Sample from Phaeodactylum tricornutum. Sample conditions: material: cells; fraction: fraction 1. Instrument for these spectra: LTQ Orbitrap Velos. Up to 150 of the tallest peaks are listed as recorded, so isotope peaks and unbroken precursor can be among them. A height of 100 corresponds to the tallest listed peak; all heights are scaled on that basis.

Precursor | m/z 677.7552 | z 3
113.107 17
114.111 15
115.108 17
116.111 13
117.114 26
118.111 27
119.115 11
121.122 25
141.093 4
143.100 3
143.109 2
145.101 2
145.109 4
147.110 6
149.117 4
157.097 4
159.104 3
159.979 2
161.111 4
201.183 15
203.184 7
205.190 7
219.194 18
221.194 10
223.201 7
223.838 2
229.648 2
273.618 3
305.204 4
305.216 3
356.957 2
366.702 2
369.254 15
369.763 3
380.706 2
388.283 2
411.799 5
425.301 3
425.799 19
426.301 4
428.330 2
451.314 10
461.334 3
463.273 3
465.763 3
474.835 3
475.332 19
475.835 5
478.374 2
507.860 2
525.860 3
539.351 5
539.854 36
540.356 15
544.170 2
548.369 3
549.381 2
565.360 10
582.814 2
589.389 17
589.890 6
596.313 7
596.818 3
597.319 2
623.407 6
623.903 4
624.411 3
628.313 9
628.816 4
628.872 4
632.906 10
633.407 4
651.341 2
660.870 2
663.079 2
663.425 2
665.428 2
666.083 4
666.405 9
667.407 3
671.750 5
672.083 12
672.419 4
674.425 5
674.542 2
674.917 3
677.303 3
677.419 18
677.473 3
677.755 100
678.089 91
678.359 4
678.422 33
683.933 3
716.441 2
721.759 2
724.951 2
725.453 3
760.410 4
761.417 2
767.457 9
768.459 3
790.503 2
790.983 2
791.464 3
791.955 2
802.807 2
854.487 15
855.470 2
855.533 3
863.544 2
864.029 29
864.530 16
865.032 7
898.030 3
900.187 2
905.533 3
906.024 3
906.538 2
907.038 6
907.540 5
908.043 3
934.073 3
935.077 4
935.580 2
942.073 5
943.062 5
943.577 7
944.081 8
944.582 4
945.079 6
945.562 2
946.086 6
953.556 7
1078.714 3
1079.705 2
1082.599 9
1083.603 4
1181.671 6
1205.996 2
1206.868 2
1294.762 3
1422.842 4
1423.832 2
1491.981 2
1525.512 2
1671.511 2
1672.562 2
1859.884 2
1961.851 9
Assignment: (itraq8)-K(itraq8)IVEVSTTNK(itraq8) - 99%
Modified residues: an iTRAQ 8-plex tag on the N-terminus, an iTRAQ 8-plex tag on K1 and an iTRAQ 8-plex tag on K10
Formula: C69[13C]21H159N22[15N]3O26
Measured neutral mass: 2030.244 Da
Ions assigned:
  113.107 reporter ion
  114.111 reporter ion
  115.108 reporter ion
  116.111 reporter ion
  117.114 reporter ion
  118.111 reporter ion
  119.115 reporter ion
  121.122 reporter ion
  305.216 whole tag
  369.254 b1²⁺
  369.763 b1²⁺ iso1
  425.799 b2²⁺
  426.301 b2²⁺ iso1
  451.314 y1
  475.332 b3²⁺
  475.835 b3²⁺ iso1
  539.854 b4²⁺
  540.356 b4²⁺ iso1
  565.360 y2
  582.814 y8-NH3²⁺
  589.389 b5²⁺
  589.890 b5²⁺ iso1
  632.906 b6²⁺
  633.407 b6²⁺ iso1
  666.405 y3
  667.407 y3 iso1
  671.750 precursor-H2O³⁺
  672.083 precursor-NH3³⁺
  672.419 precursor-NH3³⁺ iso1
  674.425 b7-H2O²⁺
  674.917 b7-NH3²⁺
  677.755 precursor³⁺
  678.089 precursor³⁺ iso1
  678.422 precursor³⁺ iso2
  724.951 b8-H2O²⁺
  725.453 b8-NH3²⁺
  767.457 y4
  768.459 y4 iso1
  790.983 b9²⁺
  854.487 y5
  953.556 y6
  1078.714 b4
  1079.705 b4 iso1
  1082.599 y7
  1083.603 y7 iso1
  1181.671 y8
  1294.762 y9